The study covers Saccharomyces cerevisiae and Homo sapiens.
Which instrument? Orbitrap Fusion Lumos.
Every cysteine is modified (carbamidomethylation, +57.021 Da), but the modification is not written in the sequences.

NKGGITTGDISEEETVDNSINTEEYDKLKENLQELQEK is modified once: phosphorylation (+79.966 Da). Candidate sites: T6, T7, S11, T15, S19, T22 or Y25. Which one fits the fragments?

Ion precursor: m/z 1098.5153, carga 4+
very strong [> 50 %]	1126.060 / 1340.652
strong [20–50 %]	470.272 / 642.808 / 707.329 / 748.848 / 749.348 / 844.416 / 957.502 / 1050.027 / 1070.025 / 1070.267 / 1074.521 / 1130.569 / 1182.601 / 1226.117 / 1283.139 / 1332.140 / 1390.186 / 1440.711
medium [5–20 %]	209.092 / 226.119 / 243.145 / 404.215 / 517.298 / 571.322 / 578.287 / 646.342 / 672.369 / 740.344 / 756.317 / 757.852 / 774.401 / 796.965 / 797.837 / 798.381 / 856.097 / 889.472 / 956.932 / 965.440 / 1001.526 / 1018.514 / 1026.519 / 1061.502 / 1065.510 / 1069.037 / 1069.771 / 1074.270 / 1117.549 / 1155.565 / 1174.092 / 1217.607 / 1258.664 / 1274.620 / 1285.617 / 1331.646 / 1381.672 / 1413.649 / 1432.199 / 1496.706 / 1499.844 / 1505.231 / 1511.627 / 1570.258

S11 accounts for b7 at 672.369, b9 at 844.416 and b10 at 957.502, which T7 cannot do. S11 fits y24++ at 1440.711, y25++ at 1505.231 and b14 at 1511.627; the alternative, T15, fails to. The signal assigned to b6 at 571.322, b9 at 844.416 and b10 at 957.502 is compatible with S11 and not with T6. Modification site S11, peptide NKGGITTGDIS(ph)EEETVDNSINTEEYDKLKENLQELQEK.

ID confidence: 0.99
Ion assignments: y3 = 404.215; y4 = 517.298; y5 = 646.342; y6 = 774.401; y8 = 1001.526; y9 = 1130.569; y10 = 1258.664; y12 = 1499.844; y14++ = 889.472; y16++ = 1018.514; y17++ = 1069.037; y18++ = 1126.060; y19++ = 1182.601; y20++ = 1226.117; y21++ = 1283.139; y22++ = 1340.652; y23++ = 1390.186; y24++ = 1440.711; y25++ = 1505.231; b2 = 243.145; b5 = 470.272; b6 = 571.322; b7 = 672.369; b9 = 844.416; b10 = 957.502; b14 = 1511.627; b14++ = 756.317; y18-NH3++ = 1117.549; y19-NH3++ = 1174.092; y20-NH3++ = 1217.607; y21-NH3++ = 1274.620; y22-H2O++ = 1331.646; y22-NH3++ = 1332.140; y23-NH3++ = 1381.672; y24-NH3++ = 1432.199; y25-NH3++ = 1496.706; b2-NH3 = 226.119; b11-H3PO4 = 1026.519; b12-H3PO4 = 1155.565; b12-H3PO4++ = 578.287; b13-H3PO4++ = 642.808; b14-H3PO4 = 1413.649; b14-H3PO4++ = 707.329; b15-H3PO4++ = 757.852; b15-H2O++ = 797.837; b19-H3PO4++ = 965.440